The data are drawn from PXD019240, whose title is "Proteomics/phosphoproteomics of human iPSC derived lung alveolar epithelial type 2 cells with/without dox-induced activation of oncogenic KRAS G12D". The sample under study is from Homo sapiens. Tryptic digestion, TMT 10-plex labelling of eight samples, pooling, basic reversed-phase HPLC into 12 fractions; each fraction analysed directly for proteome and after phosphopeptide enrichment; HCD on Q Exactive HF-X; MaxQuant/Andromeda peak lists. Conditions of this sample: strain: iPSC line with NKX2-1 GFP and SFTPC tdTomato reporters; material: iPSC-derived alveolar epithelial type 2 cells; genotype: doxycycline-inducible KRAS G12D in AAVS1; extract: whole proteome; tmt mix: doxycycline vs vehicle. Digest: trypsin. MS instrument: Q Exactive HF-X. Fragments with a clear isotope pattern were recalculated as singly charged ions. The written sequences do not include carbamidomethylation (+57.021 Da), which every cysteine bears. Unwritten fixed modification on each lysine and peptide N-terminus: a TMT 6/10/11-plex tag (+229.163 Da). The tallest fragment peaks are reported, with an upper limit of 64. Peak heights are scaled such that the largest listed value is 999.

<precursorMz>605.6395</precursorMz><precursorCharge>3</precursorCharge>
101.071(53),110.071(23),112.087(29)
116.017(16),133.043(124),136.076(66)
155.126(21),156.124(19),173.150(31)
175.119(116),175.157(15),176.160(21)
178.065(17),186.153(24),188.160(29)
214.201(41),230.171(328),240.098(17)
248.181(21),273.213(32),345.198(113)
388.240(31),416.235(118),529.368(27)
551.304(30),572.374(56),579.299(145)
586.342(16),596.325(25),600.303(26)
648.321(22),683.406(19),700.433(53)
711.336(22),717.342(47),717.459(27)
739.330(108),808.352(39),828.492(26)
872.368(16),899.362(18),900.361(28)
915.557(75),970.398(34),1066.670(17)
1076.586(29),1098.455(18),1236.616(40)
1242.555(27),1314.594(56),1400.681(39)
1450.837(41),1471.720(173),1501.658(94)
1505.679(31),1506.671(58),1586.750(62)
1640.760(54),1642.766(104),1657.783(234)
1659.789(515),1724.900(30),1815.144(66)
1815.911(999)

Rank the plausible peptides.
DAYCCAQQGKR
Reliability: almost certain

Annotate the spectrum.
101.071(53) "imm(Q)",110.071(23) "?",112.087(29) "imm(R-NH3)"
116.017(16) "?",133.043(124) "imm(C(cam))",136.076(66) "imm(Y)"
155.126(21) "?",156.124(19) "?",173.150(31) "?"
175.119(116) "y1",175.157(15) "?",176.160(21) "?"
178.065(17) "?",186.153(24) "?",188.160(29) "?"
214.201(41) "?",230.171(328) "intact tag",240.098(17) "?"
248.181(21) "?",273.213(32) "?",345.198(113) "b1"
388.240(31) "a2",416.235(118) "b2",529.368(27) "?"
551.304(30) "a3",572.374(56) "y3-NH3",579.299(145) "b3"
586.342(16) "?",596.325(25) "?",600.303(26) "?"
648.321(22) "?",683.406(19) "?",700.433(53) "y4-NH3"
711.336(22) "a4",717.342(47) "?",717.459(27) "y4"
739.330(108) "b4",808.352(39) "?",828.492(26) "y5-NH3"
872.368(16) "?",899.362(18) "b5",900.361(28) "?"
915.557(75) "?",970.398(34) "b6",1066.670(17) "?"
1076.586(29) "y7",1098.455(18) "b7",1236.616(40) "y8"
1242.555(27) "?",1314.594(56) "?",1400.681(39) "?"
1450.837(41) "?",1471.720(173) "?",1501.658(94) "?"
1505.679(31) "?",1506.671(58) "?",1586.750(62) "?"
1640.760(54) "?",1642.766(104) "?",1657.783(234) "?"
1659.789(515) "?",1724.900(30) "?",1815.144(66) "?"
1815.911(999) "?"

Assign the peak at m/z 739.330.
Assignment for m/z 739.330: b4, i.e. the first 4 residues (DAYC), charge 1+.

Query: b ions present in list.
b1, b2, b3, b4, b5, b6 and b7.

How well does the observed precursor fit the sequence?
With a calculated m/z of 605.6396, the error comes to -0.1 ppm.

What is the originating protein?
DNA polymerase epsilon subunit 4 (POLE4, Q9NR33), residues 81 to 91.